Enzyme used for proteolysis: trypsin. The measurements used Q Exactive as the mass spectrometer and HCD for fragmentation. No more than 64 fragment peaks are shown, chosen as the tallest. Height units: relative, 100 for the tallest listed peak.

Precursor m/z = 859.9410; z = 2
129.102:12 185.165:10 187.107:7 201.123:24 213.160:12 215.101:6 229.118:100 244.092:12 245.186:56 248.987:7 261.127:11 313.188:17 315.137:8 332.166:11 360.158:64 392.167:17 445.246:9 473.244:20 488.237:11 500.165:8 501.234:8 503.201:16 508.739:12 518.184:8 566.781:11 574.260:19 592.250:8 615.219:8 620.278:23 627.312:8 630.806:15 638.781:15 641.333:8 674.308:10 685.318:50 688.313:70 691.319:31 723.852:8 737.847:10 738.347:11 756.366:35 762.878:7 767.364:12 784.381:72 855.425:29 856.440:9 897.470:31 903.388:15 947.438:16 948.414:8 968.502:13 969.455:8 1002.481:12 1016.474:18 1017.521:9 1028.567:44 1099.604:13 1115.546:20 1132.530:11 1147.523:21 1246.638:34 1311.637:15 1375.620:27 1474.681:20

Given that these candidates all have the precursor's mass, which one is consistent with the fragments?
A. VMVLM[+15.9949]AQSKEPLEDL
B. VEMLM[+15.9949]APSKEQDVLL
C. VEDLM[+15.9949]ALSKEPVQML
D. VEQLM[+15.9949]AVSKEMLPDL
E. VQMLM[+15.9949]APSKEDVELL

Option B: VEMLM[+15.9949]APSKEQDVLL. Matched b and y fragment ions: 0 for A, 16 for B, 2 for C, 1 for D and 3 for E.

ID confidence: confident, 99%
Assignments:
* 229.118 = b2
* 688.313 = b12 2+
* 360.158 = b3
* 245.186 = y2
* 685.318 = int(PSKEQD)
* 1028.567 = y9
* 1246.638 = y11
* 691.319 = b6
* 1375.620 = b12
* 201.123 = a2
* 620.278 = b5
* 473.244 = b4
* 1474.681 = b13
* 392.167 = int(MLM[+15.9949])
* 313.188 = int(PSK)
* 630.806 = b11 2+
* 1099.604 = y10
* 244.092 = int(QD)
* 213.160 = int(VL)
* 332.166 = a3
* 566.781 = b10 2+
* 738.347 = b13 2+ iso1
* 261.127 = int(LM[+15.9949])
* 1132.530 = b10
* 737.847 = b13 2+
* 185.165 = int(VL-CO)
* 445.246 = a4
* 501.234 = int(KEQD)
* 187.107 = int(DV-CO)
* 215.101 = int(DV)